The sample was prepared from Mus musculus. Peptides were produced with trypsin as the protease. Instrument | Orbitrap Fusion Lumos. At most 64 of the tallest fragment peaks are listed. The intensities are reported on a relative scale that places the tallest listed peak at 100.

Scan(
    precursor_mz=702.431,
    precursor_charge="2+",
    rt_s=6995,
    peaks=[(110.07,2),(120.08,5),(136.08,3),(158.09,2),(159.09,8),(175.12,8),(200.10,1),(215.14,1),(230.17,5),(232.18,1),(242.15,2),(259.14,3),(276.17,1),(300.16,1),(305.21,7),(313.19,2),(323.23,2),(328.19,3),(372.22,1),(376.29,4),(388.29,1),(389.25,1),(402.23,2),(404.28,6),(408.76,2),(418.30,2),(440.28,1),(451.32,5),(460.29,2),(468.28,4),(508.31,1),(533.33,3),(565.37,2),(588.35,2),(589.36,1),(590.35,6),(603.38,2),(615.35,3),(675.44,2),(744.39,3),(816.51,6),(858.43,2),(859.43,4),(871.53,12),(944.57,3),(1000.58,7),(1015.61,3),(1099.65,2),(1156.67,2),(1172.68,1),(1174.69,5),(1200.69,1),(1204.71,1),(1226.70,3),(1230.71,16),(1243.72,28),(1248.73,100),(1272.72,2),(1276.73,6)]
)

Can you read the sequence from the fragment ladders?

Precursor record: m/z 702.431 | charge 2+ | neutral mass 1402.847 Da.

y ladder as read from the C-terminus, with water plus a proton (19.018) as the base:
y1 175.12: +156.10 = R
y2 276.17: +101.05 = T
y3 389.25: +113.08 = L/I
y4 460.29: +71.04 = A
y5 588.35: +128.06 = Q
y? 871.53: +283.18 = a stretch that the mass alone does not identify
y? 1000.58: +129.05 = E
Last y ion to whole peptide (MH+): 403.27 = V with the terminal +304.21

b series | from N-terminus | start H+ (1.007):
b1 404.28: +403.27 = V with the terminal +304.21
b2 533.33: +129.05 = E
b3 590.35: +57.02 = G
b5 816.51: +226.16 = a mass that would fit L/I + L/I
b6 944.57: +128.06 = Q
b7 1015.61: +71.04 = A
Delta mass, final b ion to full peptide (MH+ minus water): 370.23 = a stretch that the mass alone does not identify

Together the steps give (+304.21)-VEG<gap 226.16>QALTR, with each open stretch written as its mass. Any L could be I.

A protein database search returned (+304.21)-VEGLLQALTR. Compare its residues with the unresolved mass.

226.16: LL, 226.168 by calculation
The peptide's calculated mass is 1402.847 Da.

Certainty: 99%
Identified fragments: 158.09 = y1-NH3, 175.12 = y1, 259.14 = y2-NH3, 276.17 = y2, 300.16 = internal EGL, 305.21 = cleaved tag, 313.19 = internal LQA, 372.22 = y3-NH3, 376.29 = a1, 389.25 = y3, 404.28 = b1, 460.29 = y4, 533.33 = b2, 588.35 = y5, 590.35 = b3, 816.51 = b5, 871.53 = y8, 944.57 = b6, 1000.58 = y9, 1015.61 = b7